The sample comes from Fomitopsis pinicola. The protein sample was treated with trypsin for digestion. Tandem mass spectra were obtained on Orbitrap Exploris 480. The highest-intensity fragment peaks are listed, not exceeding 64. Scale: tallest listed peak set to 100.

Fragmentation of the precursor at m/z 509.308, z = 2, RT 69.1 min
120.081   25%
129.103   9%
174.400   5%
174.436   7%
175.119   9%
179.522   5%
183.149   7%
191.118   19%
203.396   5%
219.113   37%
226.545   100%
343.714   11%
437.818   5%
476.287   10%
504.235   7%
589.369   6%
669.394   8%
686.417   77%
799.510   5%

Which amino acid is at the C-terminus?
R, arginine.

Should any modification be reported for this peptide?
No modification to report.

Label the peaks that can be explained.
175.119: y1 | 476.287: y4 | 589.369: y5 | 686.417: y6 | 343.714: y6++ | 799.510: y7 | 219.113: b2 | 669.394: y6-NH3 | 191.118: a2 | 120.081: F immonium

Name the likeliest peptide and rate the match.
FAIPLSTIR
Conf.: confident, 99%